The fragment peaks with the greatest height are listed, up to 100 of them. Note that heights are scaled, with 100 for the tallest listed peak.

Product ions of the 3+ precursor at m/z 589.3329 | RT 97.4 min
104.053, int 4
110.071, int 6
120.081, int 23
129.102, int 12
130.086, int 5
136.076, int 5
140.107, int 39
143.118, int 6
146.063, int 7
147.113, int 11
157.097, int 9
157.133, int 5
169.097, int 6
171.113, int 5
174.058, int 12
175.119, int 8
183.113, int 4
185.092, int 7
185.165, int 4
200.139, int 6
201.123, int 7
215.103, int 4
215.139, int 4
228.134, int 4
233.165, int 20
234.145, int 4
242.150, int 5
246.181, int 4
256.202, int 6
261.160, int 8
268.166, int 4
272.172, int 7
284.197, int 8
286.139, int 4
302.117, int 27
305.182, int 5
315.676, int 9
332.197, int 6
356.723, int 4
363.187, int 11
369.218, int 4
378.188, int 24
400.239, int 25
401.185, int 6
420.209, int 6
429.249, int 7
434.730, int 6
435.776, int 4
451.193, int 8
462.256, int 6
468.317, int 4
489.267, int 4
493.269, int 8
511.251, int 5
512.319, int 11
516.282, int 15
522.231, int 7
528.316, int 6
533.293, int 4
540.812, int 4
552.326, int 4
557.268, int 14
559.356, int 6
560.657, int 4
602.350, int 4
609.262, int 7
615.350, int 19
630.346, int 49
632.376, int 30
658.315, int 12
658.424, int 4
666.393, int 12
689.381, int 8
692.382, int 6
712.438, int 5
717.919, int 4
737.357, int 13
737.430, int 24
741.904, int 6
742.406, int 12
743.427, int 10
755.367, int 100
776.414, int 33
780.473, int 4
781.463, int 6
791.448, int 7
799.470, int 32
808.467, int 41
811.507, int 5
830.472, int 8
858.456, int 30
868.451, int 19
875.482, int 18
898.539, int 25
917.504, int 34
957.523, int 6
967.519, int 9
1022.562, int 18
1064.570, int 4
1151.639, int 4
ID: SPFK[+56.0262]VK[+56.0262]VLPTHDASK
Confidence: 70%
Precursor neutral mass: 1764.977 Da
Labelled peaks: [(755.367, "y7"), (799.470, "b6"), (400.239, "b6 2+"), (898.539, "b7"), (378.188, "y7 2+"), (120.081, "immonium F"), (615.350, "b5"), (868.451, "y8"), (516.282, "b4"), (557.268, "y5"), (737.357, "y7-H2O"), (658.315, "y6"), (129.102, "y1-H2O"), (147.113, "y1"), (967.519, "y9"), (157.097, "a2"), (451.193, "PTHD internal"), (429.249, "PFK[+56.0262] internal"), (609.262, "PTHDAS internal"), (522.231, "PTHDA internal"), (185.092, "b2"), (791.448, "y13 2+"), (528.316, "PFK[+56.0262]V internal"), (110.071, "immonium H"), (420.209, "y4"), (434.730, "y8 2+"), (781.463, "b6-H2O"), (130.086, "y1-NH3"), (712.438, "PFK[+56.0262]VK[+56.0262] internal"), (811.507, "PFK[+56.0262]VK[+56.0262]V internal"), (305.182, "y3"), (234.145, "y2"), (1151.639, "y10"), (468.317, "K[+56.0262]VK[+56.0262] internal"), (717.919, "y12 2+")]

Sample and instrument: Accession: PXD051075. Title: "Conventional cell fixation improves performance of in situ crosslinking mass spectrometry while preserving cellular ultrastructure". Organisms in this study: Escherichia coli and Homo sapiens. Live, formaldehyde-fixed or fixed+permeabilized A549 cells labeled with 1 mM NHS ester for 30 min, Tris-quenched, formaldehyde reversed by boiling, SP3 cleanup, trypsin digest, C18 ZipTip; nanoLC C18 50 cm, Orbitrap Eclipse DDA stepped HCD. Proteolysis was carried out with trypsin. Instrument = Orbitrap Eclipse; fragmentation = HCD.